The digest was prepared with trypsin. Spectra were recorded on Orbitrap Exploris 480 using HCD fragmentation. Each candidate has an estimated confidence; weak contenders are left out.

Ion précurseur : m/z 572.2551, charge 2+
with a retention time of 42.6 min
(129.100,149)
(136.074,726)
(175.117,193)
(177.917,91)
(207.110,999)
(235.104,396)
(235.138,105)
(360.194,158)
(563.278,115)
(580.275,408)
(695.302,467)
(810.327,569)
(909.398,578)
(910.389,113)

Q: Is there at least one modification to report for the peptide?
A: No modification to report.

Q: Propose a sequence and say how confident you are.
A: AYVDDGYGQR
P(correct): 0.99

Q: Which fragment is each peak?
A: 207.110 a(2)+, 136.074 Imm-Y, 909.398 y(8)+, 810.327 y(7)+, 695.302 y(6)+, 580.275 y(5)+, 235.104 b(2)+, 175.117 y(1)+, 360.194 y(3)+

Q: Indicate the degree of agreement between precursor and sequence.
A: The deviation from the calculated m/z of 572.2569 is -3.1 ppm.

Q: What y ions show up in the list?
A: y1, y3, y5, y6, y7 and y8.